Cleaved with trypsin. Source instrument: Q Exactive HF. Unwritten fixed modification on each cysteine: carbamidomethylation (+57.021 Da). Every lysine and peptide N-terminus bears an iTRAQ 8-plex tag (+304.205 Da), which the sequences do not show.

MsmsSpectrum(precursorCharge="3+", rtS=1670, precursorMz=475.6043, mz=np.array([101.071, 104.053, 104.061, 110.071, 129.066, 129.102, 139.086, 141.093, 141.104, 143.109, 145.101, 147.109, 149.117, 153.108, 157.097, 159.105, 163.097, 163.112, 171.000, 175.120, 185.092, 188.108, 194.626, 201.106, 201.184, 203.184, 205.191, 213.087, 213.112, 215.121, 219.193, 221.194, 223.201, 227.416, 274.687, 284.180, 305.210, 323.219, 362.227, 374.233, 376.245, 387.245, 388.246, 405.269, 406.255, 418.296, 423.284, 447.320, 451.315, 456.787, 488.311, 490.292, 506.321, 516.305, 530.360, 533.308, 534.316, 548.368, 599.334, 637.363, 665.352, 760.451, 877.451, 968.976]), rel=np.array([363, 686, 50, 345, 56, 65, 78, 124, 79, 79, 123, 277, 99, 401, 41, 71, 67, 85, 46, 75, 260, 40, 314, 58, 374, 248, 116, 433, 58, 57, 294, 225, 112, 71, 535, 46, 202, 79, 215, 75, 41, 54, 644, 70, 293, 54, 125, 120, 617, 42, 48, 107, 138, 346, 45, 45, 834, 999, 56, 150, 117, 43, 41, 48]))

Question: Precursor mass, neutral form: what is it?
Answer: A neutral mass of 1423.791 Da follows from (m/z − 1.00728) × 3.

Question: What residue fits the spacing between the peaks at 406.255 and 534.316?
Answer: The spacing comes out at 128.061. That corresponds to glutamine (Q), residue mass 128.059.

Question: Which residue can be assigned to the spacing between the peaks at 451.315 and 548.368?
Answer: Here the gap is 97.053, a match for proline (P) with its residue mass of 97.053.

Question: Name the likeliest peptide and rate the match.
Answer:
1) TQMPDPK, highly likely

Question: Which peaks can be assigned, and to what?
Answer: 101.071 (imm. Q) | 104.053 (imm. M) | 274.687 (y2++) | 305.210 (tag ion) | 406.255 (b1+) | 451.315 (y1+) | 506.321 (a2+) | 516.305 (b2-H2O+) | 530.360 (y2-H2O+) | 534.316 (b2+) | 548.368 (y2+) | 637.363 (a3+) | 665.352 (b3+) | 760.451 (y4+) | 877.451 (b5+)

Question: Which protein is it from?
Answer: Zinc finger protein 706 (A0A452ER12), residues 48 to 54 (not unique: other genes encoding it, 1).

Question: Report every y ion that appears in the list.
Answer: y1, y2 and y4.

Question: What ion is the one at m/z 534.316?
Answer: m/z 534.316 = b2+; the first 2 residues (TQ), charge 1+.

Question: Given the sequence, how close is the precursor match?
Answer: The expected m/z is 475.6058, making the error -3.1 ppm.